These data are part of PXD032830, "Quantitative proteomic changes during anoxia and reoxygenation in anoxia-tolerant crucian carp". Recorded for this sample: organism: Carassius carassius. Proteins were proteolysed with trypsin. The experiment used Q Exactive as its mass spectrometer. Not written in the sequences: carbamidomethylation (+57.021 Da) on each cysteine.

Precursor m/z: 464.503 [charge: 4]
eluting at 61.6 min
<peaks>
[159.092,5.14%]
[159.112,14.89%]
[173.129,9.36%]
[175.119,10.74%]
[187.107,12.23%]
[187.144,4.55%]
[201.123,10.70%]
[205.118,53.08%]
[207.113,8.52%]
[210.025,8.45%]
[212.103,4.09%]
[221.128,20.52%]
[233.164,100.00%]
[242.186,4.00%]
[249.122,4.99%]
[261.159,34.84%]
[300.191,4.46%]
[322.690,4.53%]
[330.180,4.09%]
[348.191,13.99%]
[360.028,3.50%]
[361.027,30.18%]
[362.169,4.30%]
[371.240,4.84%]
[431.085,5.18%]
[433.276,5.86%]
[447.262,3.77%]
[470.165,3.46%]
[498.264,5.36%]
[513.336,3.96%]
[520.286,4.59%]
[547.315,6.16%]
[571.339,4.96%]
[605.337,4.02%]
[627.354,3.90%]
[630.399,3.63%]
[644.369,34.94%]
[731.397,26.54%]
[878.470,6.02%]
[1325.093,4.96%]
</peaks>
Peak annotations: 322.690 [y6^2], 433.276 [y4], 513.336 [b5], 547.315 [y5], 644.369 [y6], 731.397 [y7], 878.470 [y8]
Peptide: GLKLTFDTTFSPNTGKK
Chance of being right: 90%
Modified residues: none; Theoretical neutral mass: 1853.9887 Da; Backbone bonds with an ion: 6 of 16; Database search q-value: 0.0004